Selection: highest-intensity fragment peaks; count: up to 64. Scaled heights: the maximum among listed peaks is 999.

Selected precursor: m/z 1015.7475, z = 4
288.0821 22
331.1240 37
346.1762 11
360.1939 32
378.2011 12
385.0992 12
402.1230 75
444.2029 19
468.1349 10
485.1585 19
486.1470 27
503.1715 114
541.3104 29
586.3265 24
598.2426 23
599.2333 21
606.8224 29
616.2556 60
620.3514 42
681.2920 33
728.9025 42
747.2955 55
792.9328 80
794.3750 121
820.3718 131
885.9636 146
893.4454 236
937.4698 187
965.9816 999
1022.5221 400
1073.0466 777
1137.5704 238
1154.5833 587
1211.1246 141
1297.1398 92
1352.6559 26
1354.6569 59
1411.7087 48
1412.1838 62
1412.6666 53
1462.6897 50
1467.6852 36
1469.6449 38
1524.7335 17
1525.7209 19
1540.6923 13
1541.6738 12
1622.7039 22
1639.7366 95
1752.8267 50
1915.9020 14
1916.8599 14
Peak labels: y3 at 360.1939, y5 at 620.3514, y13++ at 728.9025, y14++ at 792.9328, y16++ at 885.9636, y17++ at 937.4698, y18++ at 965.9816, y19++ at 1022.5221, y20++ at 1073.0466, y21++ at 1154.5833, y22++ at 1211.1246, y24++ at 1297.1398, y25++ at 1354.6569, b7 at 681.2920, b8 at 794.3750, b9 at 893.4454, b11 at 1137.5704, b13 at 1352.6559, b14 at 1467.6852, b16 at 1639.7366, b16++ at 820.3718, b17 at 1752.8267, b18 at 1915.9020, b16-NH3 at 1622.7039, DGD internal at 288.0821, TND internal at 331.1240, MLT internal at 346.1762, LYT internal at 378.2011, NDGD internal at 402.1230
Best match: VASGNDHLVMLTNDGDLYTLGCGEQGQLGRVPELFANR
Reliability: good, 90%
PTMs: none
Elemental formula: C173H275N51O58S2
Theoretical neutral mass: 4058.9578 Da
Precursor error: +0.7 ppm
Matched intensity: 86%
Protein's organism: Mus musculus
Precursor neutral mass: 4058.961 Da
Order taken from the database: V1-H7, M10-L11, T12-N13, G15-D16, G23-E24, G26-E33, L34-F35, A36-R38

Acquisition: The sample comes from Mus musculus. Nuclear extracts from 50 million cells, sonication and Benzonase digestion, overnight GFP-trap magnetic agarose immunoprecipitation, five washes. Recorded for this sample: material: nuclear extract; extract: GFP-trap immunoprecipitate. Protease: trypsin. The instrument was Q Exactive HF-X, and the fragmentation method was HCD.